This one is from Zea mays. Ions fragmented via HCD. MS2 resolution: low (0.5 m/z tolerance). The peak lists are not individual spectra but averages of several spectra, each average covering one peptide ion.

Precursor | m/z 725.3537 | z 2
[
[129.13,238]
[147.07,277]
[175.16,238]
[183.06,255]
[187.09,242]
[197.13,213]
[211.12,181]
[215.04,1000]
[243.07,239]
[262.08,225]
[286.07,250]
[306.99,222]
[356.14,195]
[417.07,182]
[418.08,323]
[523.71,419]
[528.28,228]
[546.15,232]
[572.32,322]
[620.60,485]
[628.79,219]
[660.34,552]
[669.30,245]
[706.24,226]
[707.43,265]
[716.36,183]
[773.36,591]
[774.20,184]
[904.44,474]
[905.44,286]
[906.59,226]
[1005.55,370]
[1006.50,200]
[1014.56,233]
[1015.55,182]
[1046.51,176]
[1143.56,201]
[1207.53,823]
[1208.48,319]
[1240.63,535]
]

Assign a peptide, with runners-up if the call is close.
EISDTMLNQGVSR (99%)

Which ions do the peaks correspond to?
175.16 [y1], 215.04 [a2], 243.07 [b2], 262.08 [y2], 417.07 [a4], 418.08 [y4], 528.28 [b5-H2O or y5-H2O], 546.15 [b5 or y5], 660.34 [y6], 716.36 [precursor-H2O^2+], 773.36 [y7], 774.20 [y7 iso1], 904.44 [y8], 905.44 [y8 iso1], 1005.55 [y9], 1006.50 [y9 iso1], 1014.56 [b9-H2O], 1015.55 [b9-H2O iso1], 1207.53 [y11], 1208.48 [y11 iso1]

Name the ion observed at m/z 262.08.
m/z 262.08 is due to y2, that is, the last 2 residues (SR), charge 1+.

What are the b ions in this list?
b2.

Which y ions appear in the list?
y1, y2, y4, y6, y7, y8, y9 and y11.